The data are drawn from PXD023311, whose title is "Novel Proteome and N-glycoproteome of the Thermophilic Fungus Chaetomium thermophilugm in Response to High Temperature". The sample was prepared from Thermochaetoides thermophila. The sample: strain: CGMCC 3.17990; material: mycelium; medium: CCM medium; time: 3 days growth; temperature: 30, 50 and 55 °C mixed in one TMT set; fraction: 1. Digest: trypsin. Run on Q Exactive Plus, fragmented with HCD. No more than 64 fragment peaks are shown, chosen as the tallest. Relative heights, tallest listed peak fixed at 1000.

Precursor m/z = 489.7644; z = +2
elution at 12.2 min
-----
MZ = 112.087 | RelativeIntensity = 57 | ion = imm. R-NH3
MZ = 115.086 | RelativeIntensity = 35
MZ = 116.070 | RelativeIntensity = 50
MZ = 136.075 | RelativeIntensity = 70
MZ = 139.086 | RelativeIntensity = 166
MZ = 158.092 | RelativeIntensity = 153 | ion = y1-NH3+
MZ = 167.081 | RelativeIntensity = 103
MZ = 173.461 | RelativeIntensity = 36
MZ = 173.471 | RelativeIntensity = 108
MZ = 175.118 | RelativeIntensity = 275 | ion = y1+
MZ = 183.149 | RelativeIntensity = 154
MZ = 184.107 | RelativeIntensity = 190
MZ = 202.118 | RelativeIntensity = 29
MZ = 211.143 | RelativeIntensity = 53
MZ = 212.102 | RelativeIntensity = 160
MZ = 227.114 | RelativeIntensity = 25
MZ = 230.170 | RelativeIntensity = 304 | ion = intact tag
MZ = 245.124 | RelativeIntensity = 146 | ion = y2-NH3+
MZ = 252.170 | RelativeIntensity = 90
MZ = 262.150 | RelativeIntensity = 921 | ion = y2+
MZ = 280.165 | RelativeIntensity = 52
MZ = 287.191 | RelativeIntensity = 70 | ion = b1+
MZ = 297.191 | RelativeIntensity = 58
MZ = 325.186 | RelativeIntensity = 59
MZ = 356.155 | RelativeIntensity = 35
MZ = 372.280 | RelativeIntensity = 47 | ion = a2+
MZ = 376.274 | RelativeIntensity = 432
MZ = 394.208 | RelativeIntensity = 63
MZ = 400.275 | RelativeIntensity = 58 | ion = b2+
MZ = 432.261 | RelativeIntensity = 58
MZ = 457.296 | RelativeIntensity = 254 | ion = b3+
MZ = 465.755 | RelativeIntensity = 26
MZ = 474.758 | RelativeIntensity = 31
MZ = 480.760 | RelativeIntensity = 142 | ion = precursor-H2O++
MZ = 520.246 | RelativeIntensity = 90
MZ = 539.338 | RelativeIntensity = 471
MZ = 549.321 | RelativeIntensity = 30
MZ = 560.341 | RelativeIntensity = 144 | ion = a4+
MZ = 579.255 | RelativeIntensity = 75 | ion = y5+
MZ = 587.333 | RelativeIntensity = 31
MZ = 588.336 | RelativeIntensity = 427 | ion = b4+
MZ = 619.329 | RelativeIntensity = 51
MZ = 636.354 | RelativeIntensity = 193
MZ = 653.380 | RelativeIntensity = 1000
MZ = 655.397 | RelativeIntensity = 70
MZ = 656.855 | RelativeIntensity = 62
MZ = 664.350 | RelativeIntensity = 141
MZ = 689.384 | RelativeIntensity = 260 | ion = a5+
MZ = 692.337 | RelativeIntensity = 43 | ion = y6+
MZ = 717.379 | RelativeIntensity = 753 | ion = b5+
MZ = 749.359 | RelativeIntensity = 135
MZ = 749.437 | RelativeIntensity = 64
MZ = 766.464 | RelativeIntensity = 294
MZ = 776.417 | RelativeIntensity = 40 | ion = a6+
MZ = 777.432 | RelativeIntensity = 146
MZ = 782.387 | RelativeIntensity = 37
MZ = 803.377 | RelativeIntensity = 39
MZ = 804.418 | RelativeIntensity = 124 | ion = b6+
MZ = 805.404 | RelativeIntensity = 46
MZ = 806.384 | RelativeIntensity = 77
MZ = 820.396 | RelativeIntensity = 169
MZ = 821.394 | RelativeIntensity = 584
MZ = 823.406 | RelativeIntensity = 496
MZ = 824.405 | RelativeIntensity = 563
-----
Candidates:
  (tmt)-GLGMESR (prob. 98%)
Calculated mass: 977.5167 Da
Intensity explained: 38%
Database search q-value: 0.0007
Protein match: Putative mitochondrial outer membrane beta-barrel protein (CTHT_0046540, G0S9N6)
Organism: Chaetomium thermophilum
Observed mass: 977.514 Da